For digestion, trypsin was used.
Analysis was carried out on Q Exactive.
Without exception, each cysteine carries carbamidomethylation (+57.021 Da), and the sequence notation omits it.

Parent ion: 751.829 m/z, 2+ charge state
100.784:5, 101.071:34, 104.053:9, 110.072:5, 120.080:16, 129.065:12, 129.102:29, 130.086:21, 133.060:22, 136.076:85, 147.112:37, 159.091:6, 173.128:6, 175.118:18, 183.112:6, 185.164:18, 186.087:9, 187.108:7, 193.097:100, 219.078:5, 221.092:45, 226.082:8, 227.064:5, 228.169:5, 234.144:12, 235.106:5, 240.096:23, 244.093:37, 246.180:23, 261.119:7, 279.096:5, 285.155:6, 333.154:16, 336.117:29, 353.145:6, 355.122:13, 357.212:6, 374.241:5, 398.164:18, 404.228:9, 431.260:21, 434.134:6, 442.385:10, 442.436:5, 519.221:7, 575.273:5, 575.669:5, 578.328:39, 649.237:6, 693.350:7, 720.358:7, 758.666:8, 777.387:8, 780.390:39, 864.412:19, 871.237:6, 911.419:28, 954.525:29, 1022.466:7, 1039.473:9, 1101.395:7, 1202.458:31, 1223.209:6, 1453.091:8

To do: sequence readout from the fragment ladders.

Precursor m/z 751.829, charge 2+, neutral mass 1501.643 Da.

The y ions, taken from the C-terminus, build up from water plus a proton (19.018):
y1 147.112: +128.094 = K
y2 246.180: +99.068 = V
y3 374.241: +128.061 = Q
y4 431.260: +57.019 = G
y5 578.328: +147.068 = F
y6 693.350: +115.022 = D
y7 780.390: +87.040 = S
y8 911.419: +131.029 = M
y9 1039.473: +128.054 = Q
Delta mass, final y ion to intact peptide (MH+): 463.18 = an unresolved gap

In the b series, reading runs from the N-terminus and begins at a proton (1.007):
b2 221.092: +220.085 = tentatively G + Y, order unknown
b3 336.117: +115.025 = D

Across the two ladders, b 336.117 to the complement of y 1039.473: 128.07 = Q

Reading, N- to C-terminus: {220.085}DQQMSDFGQVK (unresolved stretches are given as masses).

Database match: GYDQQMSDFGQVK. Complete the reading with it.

Gap 220.085 -> GY (220.085)
The whole peptide comes to 1501.651 Da, against 1501.643 measured.

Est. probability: 99%
Explained peaks:
* 101.071 = Imm-Q
* 104.053 = Imm-M
* 120.080 = Imm-F
* 129.102 = y(1)-H2O
* 130.086 = y(1)-NH3
* 136.076 = Imm-Y
* 147.112 = y(1)
* 186.087 = int GQ
* 193.097 = a(2)
* 219.078 = int MS
* 221.092 = b(2)
* 228.169 = y(2)-H2O
* 244.093 = int DQ
* 246.180 = y(2)
* 279.096 = int YD
* 285.155 = int GQV
* 333.154 = int FGQ
* 336.117 = b(3)
* 357.212 = y(3)-NH3
* 374.241 = y(3)
* 431.260 = y(4)
* 575.273 = y(10)-H2O^2
* 578.328 = y(5)
* 693.350 = y(6)
* 780.390 = y(7)
* 911.419 = y(8)
* 1022.466 = y(9)-NH3
* 1039.473 = y(9)